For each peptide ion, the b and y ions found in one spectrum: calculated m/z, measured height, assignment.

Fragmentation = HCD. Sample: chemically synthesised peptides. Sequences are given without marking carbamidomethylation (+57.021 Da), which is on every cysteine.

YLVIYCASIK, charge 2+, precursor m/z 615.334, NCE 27
147.11 3 = y1+; 260.20 2 = y2+; 277.15 100 = b2+; 347.23 5 = y3+; 371.18 2 = y6++; 376.22 34 = b3+; 418.27 4 = y4+; 427.73 2 = y7++;
477.26 4 = y8++; 489.31 3 = b4+; 578.30 13 = y5+; 741.36 66 = y6+; 854.44 79 = y7+; 953.51 99 = y8+; 1066.60 7 = y9+

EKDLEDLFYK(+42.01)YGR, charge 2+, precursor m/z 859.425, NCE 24
175.12 4 = y1+; 232.14 26 = y2+; 258.14 14 = b2+; 373.17 26 = b3+; 395.20 41 = y3+; 486.26 17 = b4+; 565.31 40 = y4+; 615.30 25 = b5+;
728.37 73 = y5+; 730.33 30 = b6+; 794.90 27 = y12++; 843.41 17 = b7+; 875.44 85 = y6+; 988.53 71 = y7+; 990.48 21 = b8+; 1103.55 100 = y8+;
1153.54 14 = b9+; 1232.59 82 = y9+; 1323.65 15 = b10+; 1345.68 41 = y10+; 1460.71 79 = y11+; 1486.71 10 = b11+

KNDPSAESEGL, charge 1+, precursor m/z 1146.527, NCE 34
189.12 2 = y2+; 243.15 7 = b2+; 318.17 2 = y3+; 358.17 33 = b3+; 405.20 5 = y4+; 455.22 2 = b4+; 534.24 5 = y5+; 542.26 14 = b5+;
605.28 5 = y6+; 613.29 23 = b6+; 692.31 2 = y7+; 742.34 43 = b7+; 789.36 100 = y8+; 829.37 17 = b8+; 904.39 8 = y9+; 958.41 29 = b9+;
1015.43 10 = b10+; 1018.43 4 = y10+

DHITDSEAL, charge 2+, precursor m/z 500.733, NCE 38
132.10 51 = y1+; 203.14 18 = y2+; 253.09 100 = b2+; 366.18 55 = b3+; 467.22 19 = b4+; 582.25 19 = b5+; 669.28 14 = b6+; 798.33 10 = b7+;
869.36 4 = b8+

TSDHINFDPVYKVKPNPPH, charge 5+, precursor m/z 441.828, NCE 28
156.08 80 = y1+; 189.09 4 = b2+; 253.13 11 = y2+; 281.14 8 = y5++; 345.19 2 = y6++; 350.18 26 = y3+; 360.54 7 = y9+++; 394.72 5 = y7++;
425.91 100 = y11+++; 441.17 4 = b4+; 458.77 19 = y8++; 464.25 4 = y12+++; 465.70 6 = b8++; 513.28 5 = y13+++; 514.23 1 = b9++; 540.30 55 = y9++;
551.29 5 = y14+++; 561.28 16 = y5+; 589.84 11 = y10++; 634.67 2 = y16+++; 638.36 29 = y11++; 668.30 3 = b6+; 689.37 8 = y6+; 695.88 4 = y12++;
769.41 2 = y13++; 788.44 10 = y7+; 815.37 1 = b7+; 826.43 2 = y14++; 916.54 2 = y8+; 930.40 4 = b8+; 1079.60 2 = y9+

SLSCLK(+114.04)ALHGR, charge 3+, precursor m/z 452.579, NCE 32
175.12 14 = y1+; 185.10 5 = y3++; 201.12 40 = b2+; 232.14 45 = y2+; 241.65 2 = y4++; 277.16 2 = y5++; 288.16 5 = b3+; 369.20 64 = y3+;
398.23 24 = y6++; 454.77 31 = y7++; 482.28 42 = y4+; 534.79 22 = y8++; 553.32 100 = y5+; 578.31 91 = y9++; 795.46 62 = y6+; 908.54 39 = y7+

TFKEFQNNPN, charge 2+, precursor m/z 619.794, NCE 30
133.06 3 = y1+; 230.11 100 = y2+; 249.12 5 = b2+; 344.16 4 = y3+; 506.26 8 = b4+; 553.77 3 = b9++; 653.33 4 = b5+; 781.39 5 = b6+;
895.43 5 = b7+; 990.46 4 = y8+; 1009.47 14 = b8+

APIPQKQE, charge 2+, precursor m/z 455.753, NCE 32
148.06 3 = y1+; 169.10 64 = b2+; 276.12 4 = y2+; 282.18 9 = b3+; 315.17 18 = y5++; 371.71 2 = y6++; 404.21 28 = y3+; 420.23 3 = y7++;
532.27 5 = y4+; 629.33 100 = y5+; 635.39 1 = b6+; 742.41 13 = y6+

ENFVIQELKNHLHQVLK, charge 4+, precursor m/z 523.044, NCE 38
147.11 100 = y1+; 244.09 38 = b2+; 260.20 75 = y2+; 312.70 14 = y5++; 359.27 33 = y3+; 369.24 8 = y6++; 391.16 16 = b3+; 410.59 5 = y10+++;
437.77 5 = y7++; 487.32 28 = y4+; 533.98 16 = y13+++; 558.84 27 = y9++; 615.38 36 = y10++; 624.38 86 = y5+; 679.90 48 = y11++; 737.47 34 = y6+;
743.93 38 = y12++; 800.47 31 = y13++; 874.53 31 = y7+; 923.54 8 = y15++; 988.57 27 = y8+; 1116.66 16 = y9+; 1229.75 6 = y10+

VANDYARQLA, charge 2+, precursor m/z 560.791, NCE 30
171.11 64 = b2+; 203.14 12 = y2+; 285.16 14 = b3+; 361.20 3 = y6++; 400.18 22 = b4+; 459.73 18 = b8++; 487.30 20 = y4+; 516.27 6 = b9++;
558.34 52 = y5+; 634.28 3 = b6+; 721.40 61 = y6+; 790.38 12 = b7+; 836.43 40 = y7+; 918.44 27 = b8+; 950.47 100 = y8+; 1021.51 47 = y9+

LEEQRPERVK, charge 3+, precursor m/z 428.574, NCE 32
243.13 6 = b2+; 402.28 2 = y3+; 456.77 24 = y7++; 521.29 59 = y8++; 585.81 100 = y9++; 628.38 8 = y5+

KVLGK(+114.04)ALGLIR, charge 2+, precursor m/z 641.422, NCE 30
175.12 19 = y1+; 228.17 10 = b2+; 341.25 15 = b3+; 442.79 5 = y7++; 458.31 15 = y4+; 471.30 9 = y8++; 527.84 31 = y9++; 571.39 14 = y5+;
577.37 11 = y10++; 640.41 8 = b5+; 642.43 30 = y6+; 711.45 5 = b6+; 824.54 7 = b7+; 884.57 13 = y7+; 941.59 76 = y8+; 994.64 5 = b9+;
1054.67 100 = y9+; 1107.72 6 = b10+; 1153.74 33 = y10+